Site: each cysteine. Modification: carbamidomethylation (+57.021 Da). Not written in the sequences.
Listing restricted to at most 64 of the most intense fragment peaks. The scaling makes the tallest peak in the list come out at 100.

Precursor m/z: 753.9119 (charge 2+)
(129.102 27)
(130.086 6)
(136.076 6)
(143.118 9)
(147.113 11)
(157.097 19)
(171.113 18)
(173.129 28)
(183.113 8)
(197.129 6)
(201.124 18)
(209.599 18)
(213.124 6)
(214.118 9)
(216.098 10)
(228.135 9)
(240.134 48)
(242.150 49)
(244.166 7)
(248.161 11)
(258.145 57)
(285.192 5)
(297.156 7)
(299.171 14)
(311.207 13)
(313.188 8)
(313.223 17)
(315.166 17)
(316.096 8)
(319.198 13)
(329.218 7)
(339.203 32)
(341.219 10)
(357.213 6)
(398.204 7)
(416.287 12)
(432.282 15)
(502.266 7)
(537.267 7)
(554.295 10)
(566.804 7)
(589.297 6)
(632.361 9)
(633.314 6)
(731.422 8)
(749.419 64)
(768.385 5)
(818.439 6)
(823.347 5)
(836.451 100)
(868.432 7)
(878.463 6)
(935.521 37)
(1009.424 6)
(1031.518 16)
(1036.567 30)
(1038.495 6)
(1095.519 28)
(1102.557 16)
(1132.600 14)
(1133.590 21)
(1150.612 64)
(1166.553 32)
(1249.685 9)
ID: GVTVNTVSPGYLATK
Confidence in the match: 0.99
Molecular formula: C67H111N17O22 | Monoisotopic mass: 1505.8090 Da | Matched intensity: 66% | Observed mass: 1505.809 Da | Stretches of unproven order: G1-V2, P9-Y11
Fragment annotation:
  147.113 y1 +K
  248.161 y2 +T
  319.198 y3 +A
  432.282 y4 +L
  749.419 y7 +PGY
  836.451 y8 +S
  935.521 y9 +V
  1036.567 y10 +T
  1150.612 y11 +N
  1249.685 y12 +V
  157.097 b2 +GV
  258.145 b3 +T
  357.213 b4 +V
  130.086 y1-NH3
  818.439 y8-H2O
  1132.600 y11-H2O
  1133.590 y11-NH3
  566.804 y11-H2O++
  240.134 b3-H2O
  339.203 b4-H2O
  554.295 b6-H2O
  129.102 a2
  329.218 a4
  173.129 VT-CO internal
  183.113 VT-H2O internal
  201.124 VT internal
  214.118 VN internal
  216.098 NT internal
  297.156 TVN-H2O internal
  315.166 TVN internal
  502.266 PGYLA internal
  136.076 imm Y
Further peaks fit a co-eluting peptide: IGAVAGCM[+15.9949]VTDGLVK (2+, m/z 753.89): b2 171.113, b3 242.150, b4 341.219, y4 416.287, y6 632.361, y8 878.463, y9 1038.495, y10 1095.519, y11 1166.553

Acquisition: Sample source (organism): Cupriavidus necator H16. Digestion of the proteins employed trypsin. Spectra were acquired by HCD fragmentation; the instrument was Q Exactive HF.